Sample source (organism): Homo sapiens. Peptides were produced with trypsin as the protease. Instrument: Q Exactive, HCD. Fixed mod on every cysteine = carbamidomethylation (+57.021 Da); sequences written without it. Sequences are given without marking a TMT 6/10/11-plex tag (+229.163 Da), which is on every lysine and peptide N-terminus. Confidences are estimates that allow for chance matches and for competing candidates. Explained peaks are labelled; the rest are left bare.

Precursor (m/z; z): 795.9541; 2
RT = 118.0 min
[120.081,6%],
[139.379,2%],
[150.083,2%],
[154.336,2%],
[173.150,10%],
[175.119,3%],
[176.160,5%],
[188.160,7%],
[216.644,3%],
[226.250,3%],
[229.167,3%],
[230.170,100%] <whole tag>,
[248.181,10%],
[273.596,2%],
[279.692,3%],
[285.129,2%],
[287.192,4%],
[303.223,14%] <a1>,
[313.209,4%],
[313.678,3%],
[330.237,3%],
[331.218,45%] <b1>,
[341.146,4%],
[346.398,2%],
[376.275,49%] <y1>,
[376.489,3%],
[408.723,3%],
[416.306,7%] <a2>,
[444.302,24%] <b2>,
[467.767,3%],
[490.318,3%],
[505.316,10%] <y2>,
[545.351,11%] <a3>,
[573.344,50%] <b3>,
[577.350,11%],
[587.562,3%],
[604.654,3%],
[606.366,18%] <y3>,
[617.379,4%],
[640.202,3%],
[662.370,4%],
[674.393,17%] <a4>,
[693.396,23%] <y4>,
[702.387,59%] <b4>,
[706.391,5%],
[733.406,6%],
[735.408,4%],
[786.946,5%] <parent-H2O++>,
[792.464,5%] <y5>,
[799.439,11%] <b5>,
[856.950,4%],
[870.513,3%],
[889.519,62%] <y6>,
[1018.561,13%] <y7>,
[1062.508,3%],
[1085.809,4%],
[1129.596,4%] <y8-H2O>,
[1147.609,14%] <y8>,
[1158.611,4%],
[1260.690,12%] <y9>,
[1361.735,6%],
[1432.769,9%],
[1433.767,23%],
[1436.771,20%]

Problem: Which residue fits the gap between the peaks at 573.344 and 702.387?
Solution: A gap of 129.043 fits glutamate (E), residue mass 129.043.

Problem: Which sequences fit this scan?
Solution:
  TLEEPVSTEK (0.99)

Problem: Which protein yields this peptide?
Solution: Protein SCAF11 (SCAF11, Q99590), residues 1451 to 1460.

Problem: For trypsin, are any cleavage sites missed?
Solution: The peptide contains none.